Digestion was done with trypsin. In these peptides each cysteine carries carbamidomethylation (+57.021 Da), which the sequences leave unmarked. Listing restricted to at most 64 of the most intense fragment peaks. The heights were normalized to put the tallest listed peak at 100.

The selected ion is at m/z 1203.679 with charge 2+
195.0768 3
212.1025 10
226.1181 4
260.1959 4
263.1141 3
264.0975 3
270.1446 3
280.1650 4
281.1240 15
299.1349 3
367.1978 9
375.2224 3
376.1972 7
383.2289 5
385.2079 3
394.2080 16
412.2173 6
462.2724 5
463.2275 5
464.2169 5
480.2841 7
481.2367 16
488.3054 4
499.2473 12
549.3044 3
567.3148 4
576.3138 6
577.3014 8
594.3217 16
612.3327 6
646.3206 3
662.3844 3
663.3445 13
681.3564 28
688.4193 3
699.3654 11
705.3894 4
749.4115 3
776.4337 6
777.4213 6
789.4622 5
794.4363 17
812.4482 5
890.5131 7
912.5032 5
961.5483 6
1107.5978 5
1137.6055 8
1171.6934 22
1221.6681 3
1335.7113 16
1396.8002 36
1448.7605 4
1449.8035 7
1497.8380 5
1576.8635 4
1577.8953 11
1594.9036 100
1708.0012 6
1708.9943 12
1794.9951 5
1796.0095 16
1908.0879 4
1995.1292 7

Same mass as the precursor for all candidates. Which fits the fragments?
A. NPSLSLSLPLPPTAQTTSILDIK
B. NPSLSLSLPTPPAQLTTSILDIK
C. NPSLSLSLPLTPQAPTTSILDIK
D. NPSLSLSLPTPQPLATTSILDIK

D, which is NPSLSLSLPTPQPLATTSILDIK.

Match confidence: 0.99
Fragment annotation:
b2-NH3 195.0768
b2 212.1025
internal-PQ 226.1181
y2 260.1959
b3-H2O 281.1240
b3 299.1349
y3 375.2224
internal-PLAT 383.2289
internal-PSLS 385.2079
b4-H2O 394.2080
b4 412.2173
b5-H2O 481.2367
y4 488.3054
b5 499.2473
b6-H2O 594.3217
b6 612.3327
b7-H2O 681.3564
y6 688.4193
b7 699.3654
y7 789.4622
b8-H2O 794.4363
b8 812.4482
y8 890.5131
y9 961.5483
b11 1107.5978
y11 1171.6934
y13 1396.8002
y14 1497.8380
y15-H2O 1576.8635
y15-NH3 1577.8953
y15 1594.9036
y16 1708.0012
y16 iso1 1708.9943
y17 1794.9951
y18 1908.0879
y19 1995.1292